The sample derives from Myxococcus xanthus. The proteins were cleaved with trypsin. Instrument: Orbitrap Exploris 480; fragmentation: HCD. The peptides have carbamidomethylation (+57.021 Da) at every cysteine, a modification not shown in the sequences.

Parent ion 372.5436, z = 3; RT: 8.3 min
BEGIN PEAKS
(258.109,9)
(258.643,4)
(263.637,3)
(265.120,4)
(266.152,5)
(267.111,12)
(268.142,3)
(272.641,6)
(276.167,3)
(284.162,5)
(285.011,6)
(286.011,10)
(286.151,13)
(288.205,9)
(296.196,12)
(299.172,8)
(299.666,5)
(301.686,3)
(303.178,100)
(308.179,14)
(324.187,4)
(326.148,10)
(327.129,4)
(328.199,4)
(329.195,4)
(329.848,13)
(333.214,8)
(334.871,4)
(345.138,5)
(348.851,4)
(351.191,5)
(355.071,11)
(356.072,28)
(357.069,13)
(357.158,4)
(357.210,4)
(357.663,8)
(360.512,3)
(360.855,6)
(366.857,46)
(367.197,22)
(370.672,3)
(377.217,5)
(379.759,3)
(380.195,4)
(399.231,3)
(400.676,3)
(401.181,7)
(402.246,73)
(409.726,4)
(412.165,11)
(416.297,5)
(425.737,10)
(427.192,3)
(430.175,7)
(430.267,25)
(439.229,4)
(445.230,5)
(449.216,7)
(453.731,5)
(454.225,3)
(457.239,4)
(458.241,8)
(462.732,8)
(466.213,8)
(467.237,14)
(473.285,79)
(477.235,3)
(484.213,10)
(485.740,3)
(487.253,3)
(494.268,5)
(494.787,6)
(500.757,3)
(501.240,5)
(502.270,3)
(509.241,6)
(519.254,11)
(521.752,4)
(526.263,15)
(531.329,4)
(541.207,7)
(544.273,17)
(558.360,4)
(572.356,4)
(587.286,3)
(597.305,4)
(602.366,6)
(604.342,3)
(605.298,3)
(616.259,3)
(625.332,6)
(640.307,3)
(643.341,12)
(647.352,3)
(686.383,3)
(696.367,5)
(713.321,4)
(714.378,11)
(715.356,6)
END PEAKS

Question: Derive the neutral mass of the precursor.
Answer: 1114.609 Da; that is (m/z − 1.00728) times 3.

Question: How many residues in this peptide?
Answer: 11 residues long.

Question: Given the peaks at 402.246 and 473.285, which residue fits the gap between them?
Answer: The two peaks differ by 71.039; this matches alanine (A), residue mass 71.037.

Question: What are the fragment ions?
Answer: 303.178 (y3+ +AGR), 402.246 (y4+ +V), 473.285 (y5+ +A), 572.356 (y6+ +V), 328.199 (b3+ +AKQ), 457.239 (b4+ +E), 544.273 (b5+ +S), 272.641 (b5++), 643.341 (b6+ +V), 714.378 (b7+ +A), 286.151 (y3-NH3+), 439.229 (b4-H2O+), 526.263 (b5-H2O+), 263.637 (b5-H2O++), 625.332 (b6-H2O+), 696.367 (b7-H2O+), 686.383 (a7+), 299.172 (int. AVAG), 327.129 (int. QES-H2O), 345.138 (int. QES)

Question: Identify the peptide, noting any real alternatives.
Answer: AKQESVAVAGR, probability 0.99

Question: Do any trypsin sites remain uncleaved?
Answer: Missed after K2; count 1.

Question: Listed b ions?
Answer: b3, b4, b5, b6 and b7.

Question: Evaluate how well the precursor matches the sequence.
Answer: The m/z should be 372.5438 in theory, so the error is -0.4 ppm.

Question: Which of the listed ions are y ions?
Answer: y3, y4, y5 and y6.